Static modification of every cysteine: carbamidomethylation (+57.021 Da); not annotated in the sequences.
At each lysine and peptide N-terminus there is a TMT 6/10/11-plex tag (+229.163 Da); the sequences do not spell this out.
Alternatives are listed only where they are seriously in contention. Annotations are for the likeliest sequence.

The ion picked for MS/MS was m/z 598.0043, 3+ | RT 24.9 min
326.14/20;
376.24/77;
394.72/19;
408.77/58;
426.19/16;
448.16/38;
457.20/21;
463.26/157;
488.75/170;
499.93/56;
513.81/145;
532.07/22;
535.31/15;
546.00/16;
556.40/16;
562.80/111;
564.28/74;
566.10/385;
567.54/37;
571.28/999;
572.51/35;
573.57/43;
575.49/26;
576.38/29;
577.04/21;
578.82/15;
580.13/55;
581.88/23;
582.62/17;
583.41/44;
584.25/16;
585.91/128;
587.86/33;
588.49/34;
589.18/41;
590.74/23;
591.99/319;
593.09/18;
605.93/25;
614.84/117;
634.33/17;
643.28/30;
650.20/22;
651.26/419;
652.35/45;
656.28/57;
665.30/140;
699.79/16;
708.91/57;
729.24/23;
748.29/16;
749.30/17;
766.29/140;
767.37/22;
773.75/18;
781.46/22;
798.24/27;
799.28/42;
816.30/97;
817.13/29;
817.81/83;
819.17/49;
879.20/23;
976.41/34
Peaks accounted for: 376.24 [y1 +K], 463.26 [y2 +S], 564.28 [y3 +T], 651.26 [y4 +S], 766.29 [y5 +D], 976.41 [y7 +PL], 488.75 [y7(2+)], 729.24 [b5], 816.30 [b6 +S], 408.77 [b6(2+)], 457.20 [b7(2+) +P], 513.81 [b8(2+) +L], 571.28 [b9(2+) +D], 614.84 [b10(2+) +S], 665.30 [b11(2+) +T], 708.91 [b12(2+) +S], 562.80 [b9-NH3(2+) or b9-H2O(2+)], 591.99 [parent-H2O(3+)], 652.35 [y4 13C], 767.37 [y5 13C], 817.13 [b6 13C]
Suggested sequence: RGNTASPLDSTSK, very high, 99%
Formula: C69[13C]8H132N20[15N]2O26
Monoisotopic mass: 1790.9892 Da
Mass error: +1.0 ppm
Intensity explained: 66%
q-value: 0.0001
Protein match: MKIAA1702 protein (Zfp451, Q80TA4)
Location: 361-373

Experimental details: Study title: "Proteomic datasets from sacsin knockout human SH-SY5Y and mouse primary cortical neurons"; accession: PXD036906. Material from Mus musculus was analysed. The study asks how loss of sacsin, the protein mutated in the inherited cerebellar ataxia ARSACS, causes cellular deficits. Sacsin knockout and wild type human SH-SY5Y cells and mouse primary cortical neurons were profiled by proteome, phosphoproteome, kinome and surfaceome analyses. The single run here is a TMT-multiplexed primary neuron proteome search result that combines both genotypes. The protease used was trypsin. These are CID spectra. Fragment tolerance: 0.5 m/z.